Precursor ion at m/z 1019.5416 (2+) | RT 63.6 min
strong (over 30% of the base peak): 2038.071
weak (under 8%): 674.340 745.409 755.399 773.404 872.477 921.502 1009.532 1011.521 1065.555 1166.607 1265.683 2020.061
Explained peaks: b7 at 674.340 | a8 at 745.409 | b8-H2O at 755.399 | b8 at 773.404 | b9 at 872.477 | y8 at 921.502 | y10 at 1065.555 | y11 at 1166.607 | y12 at 1265.683 | precursor at 2038.071
Best hit: GITVSSEVVTGSPDKSTFVK, strong
Formula: C89H148N22O32 | Theoretical neutral mass: 2037.0630 Da | Precursor mass error: +2.8 ppm | Share of listed intensity explained: 95% | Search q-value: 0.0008 | Protein match: SusC-like TonB-dependent receptor (Fjoh_0403, A5FMY7) | Position in protein: 260-279 | Measured neutral mass: 2037.069 Da

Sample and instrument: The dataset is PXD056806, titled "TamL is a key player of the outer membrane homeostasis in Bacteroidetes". Species sampled: Flavobacterium johnsoniae. Sample conditions: medium: CYE medium. The digesting enzyme was trypsin. Instrument | timsTOF Pro.